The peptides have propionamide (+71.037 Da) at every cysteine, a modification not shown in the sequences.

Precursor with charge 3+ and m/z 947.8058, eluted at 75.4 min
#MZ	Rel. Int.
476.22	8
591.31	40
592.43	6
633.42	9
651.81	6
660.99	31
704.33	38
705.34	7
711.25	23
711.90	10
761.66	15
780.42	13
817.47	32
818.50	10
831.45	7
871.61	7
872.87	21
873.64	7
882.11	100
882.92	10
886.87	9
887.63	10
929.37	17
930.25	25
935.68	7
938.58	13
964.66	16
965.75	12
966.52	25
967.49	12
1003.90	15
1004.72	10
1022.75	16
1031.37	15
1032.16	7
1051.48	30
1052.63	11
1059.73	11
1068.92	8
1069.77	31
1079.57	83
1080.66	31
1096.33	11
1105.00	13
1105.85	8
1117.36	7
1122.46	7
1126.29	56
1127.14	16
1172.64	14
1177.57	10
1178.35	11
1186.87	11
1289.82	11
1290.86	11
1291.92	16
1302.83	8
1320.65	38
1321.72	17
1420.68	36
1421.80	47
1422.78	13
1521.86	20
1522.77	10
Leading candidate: IQEVYFGELPLMTPTASFIIN[Deamidated]GDER [very strong, 98%]
Theoretical neutral mass: 2840.3942 Da | Error: +0.5 ppm | Share of listed intensity explained: 76% | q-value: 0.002 | Neutral mass: 2840.396 Da | Stretches of unproven order: I1-V4, G7-E8, P10-L11, P14-T15, G22-R25
Peak annotations:
ion	m/z
y_16++	882.11
b_9+	1079.57
b_20++	1126.29
y_13+	1421.80
y_5+	591.31
y_6+	704.33
y_12+	1320.65
b_12+	1420.68
y_7+	817.47
b_9+ isotope	1080.66
b_19++	1069.77
y_12++	660.99
y_9+	1051.48
b_8+	966.52
b_12++ or y_13++	711.25
b_13+	1521.86
y_12+ isotope	1321.72
y_8+	964.66
y_19-H2O++	1022.75
b_13++	761.66
y_17++	938.58
y_13+ isotope	1422.78
b_6+	780.42
y_20++	1105.00
b_8+ isotope	967.49
y_8+ isotope	965.75
y_21++	1186.87
y_9+ isotope	1052.63
b_11+	1289.82
b_11+ isotope	1290.86
y_7+ isotope	818.50
b_13+ isotope	1522.77
b_5+	633.42
y_4+	476.22
y_6+ isotope	705.34
b_20-H2O++	1117.36
y_10+	1122.46
y_5+ isotope	592.43
y_12-H2O++	651.81

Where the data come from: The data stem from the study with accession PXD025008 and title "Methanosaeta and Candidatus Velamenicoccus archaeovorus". Sample conditions: run type: fraction series; organism: Methanosaeta and Candidatus Velamenicoccus archaeovorus (enrichment culture); material: cells; medium: methanogenic medium with limonene as carbon source; fraction: gel slice 02. The peptides result from digestion with trypsin. Mass spectrometer LTQ Orbitrap Velos, fragmentation CID. MS2 resolution: low (0.5 m/z tolerance).